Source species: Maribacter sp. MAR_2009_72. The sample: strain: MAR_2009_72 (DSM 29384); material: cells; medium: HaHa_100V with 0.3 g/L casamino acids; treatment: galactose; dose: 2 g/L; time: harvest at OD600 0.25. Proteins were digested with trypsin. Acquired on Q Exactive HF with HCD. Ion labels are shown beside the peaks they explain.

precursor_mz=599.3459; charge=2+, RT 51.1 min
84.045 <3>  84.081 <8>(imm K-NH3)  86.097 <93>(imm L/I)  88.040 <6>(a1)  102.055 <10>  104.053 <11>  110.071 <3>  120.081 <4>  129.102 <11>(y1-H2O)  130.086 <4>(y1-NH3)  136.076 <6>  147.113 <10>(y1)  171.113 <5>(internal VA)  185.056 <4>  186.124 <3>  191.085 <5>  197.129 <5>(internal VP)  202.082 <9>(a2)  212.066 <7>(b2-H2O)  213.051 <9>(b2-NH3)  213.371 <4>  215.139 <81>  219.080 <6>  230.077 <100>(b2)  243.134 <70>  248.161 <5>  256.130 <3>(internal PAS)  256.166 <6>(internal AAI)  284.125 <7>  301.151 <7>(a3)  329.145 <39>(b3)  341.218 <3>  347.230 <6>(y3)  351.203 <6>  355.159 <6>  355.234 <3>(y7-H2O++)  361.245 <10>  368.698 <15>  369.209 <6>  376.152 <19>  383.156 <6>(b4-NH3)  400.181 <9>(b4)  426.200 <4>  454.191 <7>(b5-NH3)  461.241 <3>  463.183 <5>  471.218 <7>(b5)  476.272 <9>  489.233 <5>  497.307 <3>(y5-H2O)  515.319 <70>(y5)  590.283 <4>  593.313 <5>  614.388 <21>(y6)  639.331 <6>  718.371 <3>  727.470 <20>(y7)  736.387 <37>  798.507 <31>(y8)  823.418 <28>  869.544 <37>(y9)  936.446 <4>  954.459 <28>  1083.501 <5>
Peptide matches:
1. DNVAAIVPASLK - firm, 99%
PTMs: none
Calculated mass: 1196.6765 Da
Intensity explained: 56%
Likely interfering peptide: LEMSPYDLTK, charge 2, m/z 598.80; its peaks: b2 243.134, y2 248.161, y3 361.245, y4 476.272, y5 639.331, y6 736.387, y7 823.418, y8 954.459, y9 1083.501